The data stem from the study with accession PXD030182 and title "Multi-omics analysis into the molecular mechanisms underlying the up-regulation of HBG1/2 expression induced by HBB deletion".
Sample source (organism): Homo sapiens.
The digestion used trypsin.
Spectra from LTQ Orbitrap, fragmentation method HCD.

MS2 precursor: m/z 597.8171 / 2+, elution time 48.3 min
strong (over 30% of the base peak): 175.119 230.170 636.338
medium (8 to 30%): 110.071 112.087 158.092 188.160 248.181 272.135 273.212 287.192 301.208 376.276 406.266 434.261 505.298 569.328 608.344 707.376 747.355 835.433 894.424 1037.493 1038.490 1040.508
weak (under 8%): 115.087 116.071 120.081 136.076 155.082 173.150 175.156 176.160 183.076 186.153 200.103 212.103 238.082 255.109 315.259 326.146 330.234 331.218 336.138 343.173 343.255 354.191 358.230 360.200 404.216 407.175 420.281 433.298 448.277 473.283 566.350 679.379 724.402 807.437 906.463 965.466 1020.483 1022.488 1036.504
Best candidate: (tmt)-AFGMAQANR - 99%
Modifications: a TMT 6/10/11-plex tag on the N-terminus
Precursor error: +1.5 ppm
Explained intensity: 55%
Protein: Histone lysine demethylase PHF8 (PHF8, Q9UPP1)
Termini: one end was not made by the enzyme
Matched peaks:
m/z 230.170: cleaved tag
m/z 175.119: y1
m/z 636.338: b4
m/z 301.208: b1
m/z 707.376: b5
m/z 505.298: b3
m/z 273.212: a1
m/z 835.433: b6
m/z 272.135: y2-NH3
m/z 112.087: R-NH3 immonium
m/z 894.424: y8
m/z 158.092: y1-NH3
m/z 608.344: a4
m/z 747.355: y7
m/z 120.081: F immonium
m/z 360.200: y3
m/z 448.277: b2
m/z 679.379: a5
m/z 807.437: a6
m/z 407.175: int FGMA
m/z 420.281: a2
m/z 343.173: y3-NH3
m/z 336.138: int FGM
m/z 906.463: b7